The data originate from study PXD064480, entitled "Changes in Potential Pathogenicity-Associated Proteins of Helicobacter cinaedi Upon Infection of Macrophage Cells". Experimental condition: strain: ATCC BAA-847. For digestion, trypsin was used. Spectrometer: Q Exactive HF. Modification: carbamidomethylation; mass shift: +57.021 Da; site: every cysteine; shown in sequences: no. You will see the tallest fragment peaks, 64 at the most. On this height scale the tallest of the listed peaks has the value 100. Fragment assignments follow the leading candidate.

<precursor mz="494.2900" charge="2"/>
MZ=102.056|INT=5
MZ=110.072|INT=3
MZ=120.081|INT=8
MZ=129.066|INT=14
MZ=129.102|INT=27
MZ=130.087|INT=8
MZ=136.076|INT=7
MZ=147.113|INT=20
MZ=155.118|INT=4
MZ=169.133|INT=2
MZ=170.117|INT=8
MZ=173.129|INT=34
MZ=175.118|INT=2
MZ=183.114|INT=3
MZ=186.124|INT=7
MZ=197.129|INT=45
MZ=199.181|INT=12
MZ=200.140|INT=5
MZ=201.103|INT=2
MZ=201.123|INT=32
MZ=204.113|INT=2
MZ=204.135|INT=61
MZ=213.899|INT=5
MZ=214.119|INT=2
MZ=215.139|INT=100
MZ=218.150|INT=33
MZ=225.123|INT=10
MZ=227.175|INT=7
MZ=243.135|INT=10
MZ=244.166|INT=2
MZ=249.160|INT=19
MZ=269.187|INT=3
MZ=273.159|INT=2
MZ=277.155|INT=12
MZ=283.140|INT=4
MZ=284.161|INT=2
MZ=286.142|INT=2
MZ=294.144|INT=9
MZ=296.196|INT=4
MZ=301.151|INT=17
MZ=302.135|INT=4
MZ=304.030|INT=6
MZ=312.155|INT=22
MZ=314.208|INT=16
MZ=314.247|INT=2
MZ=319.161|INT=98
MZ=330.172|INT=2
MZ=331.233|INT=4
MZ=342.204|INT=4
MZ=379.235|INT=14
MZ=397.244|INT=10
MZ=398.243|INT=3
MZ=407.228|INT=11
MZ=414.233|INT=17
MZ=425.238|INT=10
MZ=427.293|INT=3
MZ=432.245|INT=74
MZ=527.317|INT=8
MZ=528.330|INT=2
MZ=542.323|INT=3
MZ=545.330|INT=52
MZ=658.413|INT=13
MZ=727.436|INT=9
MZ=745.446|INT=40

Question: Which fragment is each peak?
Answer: y1 +K (147.113), y2 +G (204.135), y3 +N[Deamidated] (319.161), y4 +L (432.245), y5 +I (545.330), y6 +L (658.413), y7 +S (745.446), b2 +EI (243.135), y1-H2O (129.102), y1-NH3 (130.087), y2-H2O (186.124), y3-H2O (301.151), y3-NH3 (302.135), y4-H2O (414.233), y7-H2O (727.436), b2-H2O (225.123), b3-H2O (312.155), b4-H2O (425.238), a1 (102.056), a2 (215.139), int IS-CO (173.129), int IS-H2O (183.114), int LI-CO (199.181), int IS (201.123), int LI (227.175), int LN[Deamidated]G (286.142), int ISL-H2O (296.196), int ISL (314.208), int ILN[Deamidated] (342.204), int ISLI (427.293)

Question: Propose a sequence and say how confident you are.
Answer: EISLILN[Deamidated]GK [0.99]